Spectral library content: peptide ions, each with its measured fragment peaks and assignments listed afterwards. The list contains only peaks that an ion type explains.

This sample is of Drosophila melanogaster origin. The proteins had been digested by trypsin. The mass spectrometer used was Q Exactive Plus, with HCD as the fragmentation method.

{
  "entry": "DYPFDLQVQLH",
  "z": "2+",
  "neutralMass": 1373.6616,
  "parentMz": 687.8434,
  "msms": [[1096.581,19,"y9"],[999.527,21,"y8"],[852.458,31,"y7"],[737.432,13,"y6"],[548.794,100,"y9++"],[496.289,15,"y4"],[360.156,25,"PFD internal"],[251.103,46,"a2"],[156.077,31,"y1"],[136.076,63,"imm Y"],[120.081,79,"imm F"],[110.072,32,"imm H"],[101.072,23,"imm Q"]]
}
Confidence: 0.99

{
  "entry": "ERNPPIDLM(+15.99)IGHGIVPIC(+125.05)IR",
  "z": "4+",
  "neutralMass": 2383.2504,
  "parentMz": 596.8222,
  "msms": [[995.568,12,"y8"],[839.445,25,"y14++"],[830.441,14,"y14-H2O++"],[829.939,12,"b15++"],[825.461,8,"y6"],[822.411,25,"b7"],[807.446,11,"y14-CH4SO++"],[781.933,10,"y13++"],[780.404,32,"b14++"],[726.397,100,"y5"],[725.391,13,"y12++"],[723.862,22,"b13++"],[707.383,7,"b6"],[629.345,16,"y4"],[566.818,6,"y9++"],[516.261,23,"y3"],[497.248,8,"b4"],[400.194,48,"b3"],[382.184,6,"b3-H2O"],[363.702,39,"y5++"],[297.654,14,"b5++"],[249.127,16,"b4++"],[213.160,7,"IV internal"],[211.145,7,"PI internal"],[197.129,7,"VP internal"],[185.165,7,"IV-CO internal"],[183.150,12,"PI-CO internal"],[175.119,10,"y1"]]
}
Confidence: 0.99

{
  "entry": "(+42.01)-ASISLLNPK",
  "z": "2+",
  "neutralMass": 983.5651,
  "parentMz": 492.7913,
  "msms": [[871.523,4,"y8"],[784.493,6,"y7"],[671.409,100,"y6"],[653.399,2,"y6-H2O"],[584.377,16,"y5"],[514.288,1,"b5"],[496.277,7,"b5-H2O"],[483.785,2,"p-H2O++"],[471.293,17,"y4"],[454.267,2,"y4-NH3"],[428.251,4,"SLLN internal"],[427.261,3,"y8-H2O++"],[401.203,5,"b4"],[392.750,1,"y7++"],[383.193,20,"b4-H2O"],[358.209,20,"y3"],[341.182,7,"y3-NH3"],[314.207,3,"ISL internal"],[314.171,10,"b3"],[296.161,20,"b3-H2O"],[288.155,4,"SIS internal"],[286.176,11,"a3"],[270.145,5,"SIS-H2O internal"],[244.166,39,"y2"],[228.135,3,"LN internal"],[226.155,4,"y2-H2O"],[201.124,18,"SI internal"],[201.087,15,"b2"],[183.113,1,"SI-H2O internal"],[183.077,5,"b2-H2O"],[173.129,40,"SI-CO internal"],[147.113,5,"y1"],[130.086,1,"y1-NH3"],[129.103,2,"y1-H2O"],[114.055,8,"b1"],[86.097,99,"imm L/I"],[86.061,5,"a1"],[84.082,1,"imm K-NH3"],[70.066,2,"imm P"]]
}
Confidence: 0.99

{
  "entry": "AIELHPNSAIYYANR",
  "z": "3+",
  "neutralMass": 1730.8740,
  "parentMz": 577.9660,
  "msms": [[1209.626,7,"b11"],[1168.576,43,"y10"],[1046.562,30,"b10"],[933.479,46,"b9"],[915.469,15,"b9-H2O"],[862.440,14,"b8"],[844.434,6,"b8-H2O"],[799.409,29,"y6"],[774.383,36,"y13++"],[765.879,16,"y13-H2O++ isotope"],[765.378,13,"y13-H2O++"],[686.326,100,"y5"],[653.321,10,"y11++"],[644.315,7,"y11-H2O++"],[584.791,5,"y10++"],[564.314,17,"b5"],[536.319,5,"a5"],[523.263,73,"y4"],[458.237,5,"b9-H2O++"],[427.255,15,"b4"],[380.193,30,"ELH internal"],[362.183,9,"ELH-H2O internal"],[360.199,43,"y3"],[343.667,11,"y5++"],[314.171,65,"b3"],[289.162,7,"y2"],[286.176,6,"a3"],[251.150,8,"LH internal"],[185.128,24,"b2"],[175.119,9,"y1"],[159.077,6,"SA internal"],[157.134,73,"a2"],[136.076,65,"imm Y"]]
}
Confidence: 0.99

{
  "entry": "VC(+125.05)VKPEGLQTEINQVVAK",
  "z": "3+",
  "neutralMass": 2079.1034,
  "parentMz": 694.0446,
  "msms": [[1079.559,20,"b9"],[1001.564,100,"y9"],[991.027,17,"y17++"],[982.520,18,"y17-NH3++"],[951.500,52,"b8"],[900.517,54,"y8"],[882.464,35,"b15++"],[876.997,15,"y16++"],[838.413,23,"b7"],[771.473,100,"y7"],[763.416,16,"y14++"],[754.909,12,"y14-NH3++"],[754.418,17,"y14-H2O++"],[658.390,89,"y6"],[590.807,15,"b10++"],[581.803,20,"b10-H2O++"],[556.310,26,"y10-H2O++"],[544.347,13,"y5"],[540.283,19,"b9++"],[525.267,21,"PEGLQ internal"],[427.204,42,"b3"],[416.287,18,"y4"],[328.133,73,"b2"],[317.219,28,"y3"],[300.138,42,"a2"],[231.098,35,"TE internal"],[218.150,41,"y2"],[213.087,12,"TE-H2O internal"],[203.103,15,"TE-CO internal"],[201.124,21,"y2-NH3"],[147.113,23,"y1"]]
}
Confidence: 0.99